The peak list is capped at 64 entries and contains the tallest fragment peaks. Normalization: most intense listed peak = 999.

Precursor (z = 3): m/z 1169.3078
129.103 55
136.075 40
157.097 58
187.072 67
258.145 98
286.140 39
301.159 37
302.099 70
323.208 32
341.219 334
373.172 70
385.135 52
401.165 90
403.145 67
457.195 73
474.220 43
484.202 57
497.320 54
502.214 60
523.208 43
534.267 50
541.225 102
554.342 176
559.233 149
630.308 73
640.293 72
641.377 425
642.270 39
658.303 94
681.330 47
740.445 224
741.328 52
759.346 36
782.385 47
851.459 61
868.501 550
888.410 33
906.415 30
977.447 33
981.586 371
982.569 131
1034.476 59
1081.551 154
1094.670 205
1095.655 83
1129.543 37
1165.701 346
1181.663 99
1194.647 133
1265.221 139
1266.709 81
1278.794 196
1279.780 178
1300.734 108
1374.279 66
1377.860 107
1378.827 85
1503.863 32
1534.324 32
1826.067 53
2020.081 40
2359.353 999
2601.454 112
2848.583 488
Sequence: VGEDTGVTFAGIPLGHEFTSLVLALLQVSGRPPK - 0.99
Modified residues: none
Chemical formula: C160H257N41O47
Calculated monoisotopic mass: 3504.8981 Da
Backbone bonds with an ion: 23 of 33
From protein: NADH dehydrogenase (ahpF, P42974)
Position in protein: 69-102
Species: Bacillus subtilis
Residues whose order the peaks leave open: V1-G2, P13-E17, F18-L21, P32-K34
Peaks accounted for: {"y_3+": 341.219, "y_4+": 497.320, "y_5+": 554.342, "y_6+": 641.377, "y_7+": 740.445, "y_8+": 868.501, "y_9+": 981.586, "y_10+": 1094.670, "y_11+": 1165.701, "y_12+": 1278.794, "y_13+": 1377.860, "y_17+": 1826.067, "y_22+": 2359.353, "y_24++": 1265.221, "y_25++": 1300.734, "y_26++": 1374.279, "y_27+": 2848.583, "b_2+": 157.097, "b_3+": 286.140, "b_4+": 401.165, "b_5+": 502.214, "b_6+": 559.233, "b_7+": 658.303, "b_8+": 759.346, "b_9+": 906.415, "b_10+": 977.447, "b_11+": 1034.476, "y_3-H2O+": 323.208, "y_8-NH3+": 851.459, "b_5-H2O+": 484.202, "b_6-H2O+": 541.225, "b_7-H2O+": 640.293, "b_8-H2O+": 741.328, "b_9-H2O+": 888.410, "b_12-H2O+": 1129.543, "a_2+": 129.103, "a_3+": 258.145, "a_4+": 373.172, "a_5+": 474.220, "a_7+": 630.308, "internal GE": 187.072, "internal SGR": 301.159, "internal GED": 302.099, "internal GEDT": 403.145, "internal PLGHE": 534.267, "internal PLGHEF": 681.330}

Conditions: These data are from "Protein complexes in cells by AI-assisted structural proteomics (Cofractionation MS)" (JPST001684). Organism(s): Bacillus subtilis subsp. subtilis str. 168. Sample conditions: strain: 168. Digestion was done with trypsin. The instrument was Q Exactive.